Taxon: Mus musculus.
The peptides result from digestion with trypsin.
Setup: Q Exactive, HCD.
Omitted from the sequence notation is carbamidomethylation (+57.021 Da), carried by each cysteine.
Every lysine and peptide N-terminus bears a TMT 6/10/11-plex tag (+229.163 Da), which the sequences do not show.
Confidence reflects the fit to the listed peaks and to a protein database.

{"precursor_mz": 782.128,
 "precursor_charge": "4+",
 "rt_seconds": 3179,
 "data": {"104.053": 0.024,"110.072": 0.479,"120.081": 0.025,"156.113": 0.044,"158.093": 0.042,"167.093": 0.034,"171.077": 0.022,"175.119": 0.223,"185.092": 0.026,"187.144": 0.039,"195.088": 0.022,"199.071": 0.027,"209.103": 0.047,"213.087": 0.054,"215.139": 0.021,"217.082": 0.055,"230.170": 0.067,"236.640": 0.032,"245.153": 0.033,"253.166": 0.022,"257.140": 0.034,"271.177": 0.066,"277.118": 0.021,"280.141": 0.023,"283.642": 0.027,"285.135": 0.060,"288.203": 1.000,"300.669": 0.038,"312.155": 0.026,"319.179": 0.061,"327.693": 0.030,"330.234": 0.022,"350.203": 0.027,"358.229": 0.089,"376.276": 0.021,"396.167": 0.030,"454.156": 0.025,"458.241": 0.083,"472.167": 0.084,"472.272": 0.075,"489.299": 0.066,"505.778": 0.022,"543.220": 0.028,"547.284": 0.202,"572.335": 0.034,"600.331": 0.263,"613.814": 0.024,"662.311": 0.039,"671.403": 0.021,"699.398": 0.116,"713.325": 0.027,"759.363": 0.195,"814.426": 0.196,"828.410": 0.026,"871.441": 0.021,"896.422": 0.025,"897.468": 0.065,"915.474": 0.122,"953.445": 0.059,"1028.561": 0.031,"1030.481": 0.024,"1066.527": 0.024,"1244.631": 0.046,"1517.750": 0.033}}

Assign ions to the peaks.
| m/z | ion |
|---|---|
| 175.119 | y(1) |
| 288.203 | y(2) |
| 547.284 | y(5) |
| 662.311 | y(6) |
| 759.363 | y(7) |
| 896.422 | y(8) |
| 953.445 | y(9) |
| 1066.527 | y(10) |
| 358.229 | b(1) |
| 472.272 | b(2) |
| 600.331 | b(3) |
| 699.398 | b(4) |
| 814.426 | b(5) |
| 915.474 | b(6) |
| 1028.561 | b(7) |
| 1244.631 | b(9) |
| 1517.750 | b(12) |
| 1030.481 | b(16)++ |
| 158.093 | y(1)-NH3 |
| 271.177 | y(2)-NH3 |
| 897.468 | b(6)-H2O |
| 330.234 | a(1) |
| 572.335 | a(3) |
| 671.403 | a(4) |
| 167.093 | internal GH-CO |
| 185.092 | internal PD-CO |
| 187.144 | internal TL-CO |
| 195.088 | internal GH |
| 199.071 | internal DT-H2O |
| 209.103 | internal AH |
| 213.087 | internal PD |
| 215.139 | internal TL |
| 217.082 | internal DT |
| 257.140 | internal HF-CO |
| 277.118 | internal FE |
| 280.141 | internal AAH |
| 285.135 | internal HF |
| 472.167 | internal PDSGD |
| 543.220 | internal HFEE |
| 104.053 | imm(M) |
| 110.072 | imm(H) |
| 120.081 | imm(F) |
| 230.170 | tag ion |

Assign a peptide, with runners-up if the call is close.
QNQVDTLTDMAAHFEEIGHPDSGDIR
Reliability: 99%

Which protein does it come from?
Spectrin alpha chain, erythrocytic 1 (Spta1, P08032), residues 738 to 763.

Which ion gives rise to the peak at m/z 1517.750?
m/z 1517.750 corresponds to b(12), i.e. the first 12 residues (QNQVDTLTDMAA), charge 1+.

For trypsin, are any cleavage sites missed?
It has none.

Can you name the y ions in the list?
y1, y2, y5, y6, y7, y8, y9 and y10.